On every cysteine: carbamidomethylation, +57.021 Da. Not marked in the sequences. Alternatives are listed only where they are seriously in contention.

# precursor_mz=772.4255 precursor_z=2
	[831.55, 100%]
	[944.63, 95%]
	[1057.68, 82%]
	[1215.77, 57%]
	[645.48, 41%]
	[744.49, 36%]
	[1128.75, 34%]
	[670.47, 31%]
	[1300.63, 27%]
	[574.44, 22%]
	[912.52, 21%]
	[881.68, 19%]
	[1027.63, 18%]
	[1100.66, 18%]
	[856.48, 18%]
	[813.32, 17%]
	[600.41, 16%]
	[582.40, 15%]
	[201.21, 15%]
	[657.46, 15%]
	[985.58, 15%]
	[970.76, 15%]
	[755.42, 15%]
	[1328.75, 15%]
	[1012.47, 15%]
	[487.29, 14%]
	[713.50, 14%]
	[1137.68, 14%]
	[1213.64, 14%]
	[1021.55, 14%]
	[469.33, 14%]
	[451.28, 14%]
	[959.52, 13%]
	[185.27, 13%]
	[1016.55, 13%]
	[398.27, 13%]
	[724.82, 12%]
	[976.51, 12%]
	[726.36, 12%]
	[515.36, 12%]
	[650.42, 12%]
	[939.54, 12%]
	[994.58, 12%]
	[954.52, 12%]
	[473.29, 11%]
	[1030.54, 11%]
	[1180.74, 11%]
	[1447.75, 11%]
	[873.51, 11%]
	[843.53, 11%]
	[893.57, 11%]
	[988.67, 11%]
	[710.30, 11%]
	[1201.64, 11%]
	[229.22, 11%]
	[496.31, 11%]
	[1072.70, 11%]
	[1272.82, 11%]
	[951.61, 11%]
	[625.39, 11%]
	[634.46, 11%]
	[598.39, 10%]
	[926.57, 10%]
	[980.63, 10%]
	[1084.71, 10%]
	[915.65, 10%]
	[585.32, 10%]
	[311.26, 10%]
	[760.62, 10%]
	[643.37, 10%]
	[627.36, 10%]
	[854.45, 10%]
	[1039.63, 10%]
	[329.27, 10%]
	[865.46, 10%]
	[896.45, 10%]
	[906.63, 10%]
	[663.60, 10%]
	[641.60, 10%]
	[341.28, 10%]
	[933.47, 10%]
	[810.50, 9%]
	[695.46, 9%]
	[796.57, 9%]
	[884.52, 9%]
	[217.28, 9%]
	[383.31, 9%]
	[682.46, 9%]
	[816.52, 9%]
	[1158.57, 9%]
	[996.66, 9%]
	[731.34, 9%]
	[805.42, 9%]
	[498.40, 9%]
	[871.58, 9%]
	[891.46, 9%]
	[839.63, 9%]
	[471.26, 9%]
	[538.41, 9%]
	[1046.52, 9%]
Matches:
- EAQSALLSVATAINR	99%
Modifications: none | Theoretical neutral mass: 1542.8366 Da | Precursor mass error: -0.1 ppm | Explained intensity: 39% | Cleavages seen: 10 of 14 | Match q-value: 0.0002 | Observed mass: 1542.836 Da | Order not shown by the fragments: E1-A2, A12-R15
Fragment ions: 473.29 y4, 574.44 y5, 645.48 y6, 744.49 y7, 831.55 y8, 944.63 y9, 1057.68 y10, 1128.75 y11, 1215.77 y12, 201.21 b2, 329.27 b3, 487.29 b5, 600.41 b6, 713.50 b7, 311.26 b3-H2O, 398.27 b4-H2O, 469.33 b5-H2O, 582.40 b6-H2O, 695.46 b7-H2O

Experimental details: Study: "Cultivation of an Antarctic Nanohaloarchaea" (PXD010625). Sample details: run type: fraction series; organism: Candidatus Nanohaloarchaeum antarcticus with Halorubrum lacusprofundi (enrichment co-culture); material: cells (whole cell protein extract); extract: SDS-PAGE gel slice, in-gel trypsin digest; fraction: gel slice 52-95 kDa. Protease: trypsin. Source instrument: Orbitrap Fusion Lumos. Fragment tolerance: 0.5 m/z.